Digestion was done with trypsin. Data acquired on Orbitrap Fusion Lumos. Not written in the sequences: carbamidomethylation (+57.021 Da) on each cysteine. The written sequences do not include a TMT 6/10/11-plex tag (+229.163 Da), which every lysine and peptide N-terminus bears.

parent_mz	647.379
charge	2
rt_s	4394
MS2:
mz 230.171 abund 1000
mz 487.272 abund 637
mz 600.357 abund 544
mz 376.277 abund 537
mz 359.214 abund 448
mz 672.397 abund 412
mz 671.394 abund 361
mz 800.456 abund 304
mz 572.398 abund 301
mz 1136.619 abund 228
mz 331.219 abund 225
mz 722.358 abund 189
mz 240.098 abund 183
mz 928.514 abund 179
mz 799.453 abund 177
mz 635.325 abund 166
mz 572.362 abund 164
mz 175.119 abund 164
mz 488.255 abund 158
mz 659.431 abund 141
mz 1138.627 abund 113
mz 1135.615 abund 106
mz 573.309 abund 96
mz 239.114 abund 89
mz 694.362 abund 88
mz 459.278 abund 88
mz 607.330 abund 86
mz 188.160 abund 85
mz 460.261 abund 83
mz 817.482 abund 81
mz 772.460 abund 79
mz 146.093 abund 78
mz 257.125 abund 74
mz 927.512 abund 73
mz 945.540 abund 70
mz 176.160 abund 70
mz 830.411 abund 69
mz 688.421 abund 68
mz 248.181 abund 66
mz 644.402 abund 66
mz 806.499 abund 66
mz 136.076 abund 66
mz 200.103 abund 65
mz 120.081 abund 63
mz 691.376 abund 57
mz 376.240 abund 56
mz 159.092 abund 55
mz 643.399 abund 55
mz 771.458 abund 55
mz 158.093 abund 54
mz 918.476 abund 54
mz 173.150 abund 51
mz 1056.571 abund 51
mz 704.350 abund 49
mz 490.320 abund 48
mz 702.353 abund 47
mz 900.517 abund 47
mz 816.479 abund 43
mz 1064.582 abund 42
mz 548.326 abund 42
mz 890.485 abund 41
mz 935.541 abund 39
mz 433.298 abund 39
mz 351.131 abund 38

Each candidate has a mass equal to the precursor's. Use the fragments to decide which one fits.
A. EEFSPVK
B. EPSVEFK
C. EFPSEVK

A, which is EEFSPVK. Number of matched b and y ions: 10 for A, 4 for B and 4 for C.

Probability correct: 99%
Peak identities:
  120.081 imm(F)
  230.171 tag ion
  331.219 a1+
  359.214 b1+
  376.277 y1+
  460.261 a2+
  488.255 b2+
  572.398 y3+
  607.330 a3+
  635.325 b3+
  659.431 y4+
  694.362 a4+
  704.350 b4-H2O+
  722.358 b4+
  806.499 y5+
  890.485 a6+
  918.476 b6+
  935.541 y6+